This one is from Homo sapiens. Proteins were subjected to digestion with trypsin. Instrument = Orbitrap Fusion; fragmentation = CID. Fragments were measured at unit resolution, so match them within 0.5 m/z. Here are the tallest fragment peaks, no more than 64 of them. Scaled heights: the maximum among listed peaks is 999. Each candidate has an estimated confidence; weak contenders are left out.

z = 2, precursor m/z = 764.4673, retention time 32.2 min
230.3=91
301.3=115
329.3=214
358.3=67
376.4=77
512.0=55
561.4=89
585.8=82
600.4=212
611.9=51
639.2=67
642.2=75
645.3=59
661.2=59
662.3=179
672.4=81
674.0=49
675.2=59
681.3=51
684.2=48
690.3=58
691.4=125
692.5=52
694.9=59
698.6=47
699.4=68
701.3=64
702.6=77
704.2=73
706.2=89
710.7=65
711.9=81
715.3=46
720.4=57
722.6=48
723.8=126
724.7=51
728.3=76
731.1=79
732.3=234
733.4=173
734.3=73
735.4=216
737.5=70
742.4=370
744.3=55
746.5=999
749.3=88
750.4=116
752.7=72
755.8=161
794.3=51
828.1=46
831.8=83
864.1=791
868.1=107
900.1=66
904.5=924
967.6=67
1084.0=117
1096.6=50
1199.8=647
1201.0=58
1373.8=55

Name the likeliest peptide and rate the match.
1. [+229.1629]-VPAQK[+42.0106]ATGQK[+229.1629] | almost certain

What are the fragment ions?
{"y1": 376.4, "y3": 561.4, "y4": 662.3, "y9": 1199.8, "y9++": 600.4, "b1": 329.3, "b7": 967.6, "y5-H2O": 715.3, "a1": 301.3, "precursor-H2O++": 755.8, "y9 13C": 1201.0}

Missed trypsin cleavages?
No site was missed.

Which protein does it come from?
Large ribosomal subunit protein eL14 (RPL14, P50914), residues 178 to 187.

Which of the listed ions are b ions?
b1 and b7.